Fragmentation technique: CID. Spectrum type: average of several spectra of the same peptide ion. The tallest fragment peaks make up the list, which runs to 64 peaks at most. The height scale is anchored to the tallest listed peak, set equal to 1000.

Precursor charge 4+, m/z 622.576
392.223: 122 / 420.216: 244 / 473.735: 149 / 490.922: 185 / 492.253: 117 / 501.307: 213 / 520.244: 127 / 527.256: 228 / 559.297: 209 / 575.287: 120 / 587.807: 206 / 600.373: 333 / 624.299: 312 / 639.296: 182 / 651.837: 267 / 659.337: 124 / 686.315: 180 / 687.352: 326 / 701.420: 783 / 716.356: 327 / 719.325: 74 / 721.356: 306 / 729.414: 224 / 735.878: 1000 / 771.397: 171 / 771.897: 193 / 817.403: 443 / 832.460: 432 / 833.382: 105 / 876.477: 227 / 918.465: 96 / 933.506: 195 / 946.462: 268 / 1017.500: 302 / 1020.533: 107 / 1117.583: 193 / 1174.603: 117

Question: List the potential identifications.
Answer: LFEHPPPQAPAGAGPSTMTVTRPK 99%

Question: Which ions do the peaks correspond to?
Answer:
735.878 y15 2+
701.420 y6
832.460 y7
600.373 y5
687.352 y14 2+
624.299 b5
721.356 b6
1017.500 b9
946.462 b8
651.837 y13 2+
420.216 int. PPPQ
527.256 b4
501.307 y4
559.297 y10 2+
587.807 y11 2+
933.506 y8
771.897 y16 2+ isotope
1117.583 y10
490.922 y15 3+
771.397 y16 2+
473.735 b8 2+
1174.603 y11
1020.533 y9
918.465 a8

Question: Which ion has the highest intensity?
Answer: The peak at m/z 735.878 is assigned to y15 2+, which represents the last 15 residues (PAGAGPSTMTVTRPK), charge 2+.

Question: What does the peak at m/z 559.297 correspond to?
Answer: Peak m/z 559.297 -> y10 2+: the last 10 residues (PSTMTVTRPK), charge 2+.

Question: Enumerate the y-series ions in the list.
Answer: y4, y5, y6, y7, y8, y9, y10, y11, y13, y14, y15 and y16.

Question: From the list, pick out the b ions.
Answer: b4, b5, b6, b8 and b9.